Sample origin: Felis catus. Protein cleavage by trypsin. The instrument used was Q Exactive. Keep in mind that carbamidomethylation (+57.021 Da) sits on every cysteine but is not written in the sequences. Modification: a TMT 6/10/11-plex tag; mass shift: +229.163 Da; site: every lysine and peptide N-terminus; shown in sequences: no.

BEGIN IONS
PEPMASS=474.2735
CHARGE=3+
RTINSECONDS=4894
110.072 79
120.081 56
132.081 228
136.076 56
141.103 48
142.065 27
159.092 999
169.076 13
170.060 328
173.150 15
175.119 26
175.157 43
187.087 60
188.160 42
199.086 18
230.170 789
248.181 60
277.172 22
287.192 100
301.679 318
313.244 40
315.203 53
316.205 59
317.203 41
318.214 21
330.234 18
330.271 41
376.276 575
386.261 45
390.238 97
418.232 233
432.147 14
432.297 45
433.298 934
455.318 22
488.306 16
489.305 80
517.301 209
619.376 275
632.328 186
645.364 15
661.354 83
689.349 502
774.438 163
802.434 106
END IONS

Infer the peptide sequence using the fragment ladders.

Precursor m/z 474.2735 at 3+ works out to 1419.799 Da neutral mass.

Beginning at water plus a proton (19.018), read the y ions from the C-terminus:
y1 376.276: +357.258 = K(+229.16)
y2 433.298: +57.022 = G
y3 619.376: +186.078 = W
Whole peptide (MH+) minus the last y ion: 801.43 = a gap that this step does not resolve

b ladder, starting at 1.007 for a proton, read from the N-terminus:
b1 287.192: +286.185 = G with the terminal +229.16
b2 418.232: +131.040 = M
b3 517.301: +99.069 = V
b4 632.328: +115.027 = a gap consistent with D
b5 689.349: +57.021 = G
b6 802.434: +113.085 = L/I
From the last b ion up to MH+ less water: 600.36 = a gap that this step does not resolve

These steps get as far as GMV[115.027]GLWGK, leaving the gaps open. Each L may be isoleucine.

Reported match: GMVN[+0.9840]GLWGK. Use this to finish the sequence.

The gap of 115.027 is N[+0.9840], calculated 115.027.
Calculated mass 1419.795 Da; observed 1419.799 Da.

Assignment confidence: 99%
Fragment assignments: Imm-W (159.092); intact tag (230.170); b1 (287.192); y3-NH3++ (301.679); y1 (376.276); a2 (390.238); b2 (418.232); y2 (433.298); a3 (489.305); b3 (517.301); y3 (619.376); b4 (632.328); a5 (661.354); b5 (689.349); a6 (774.438); b6 (802.434)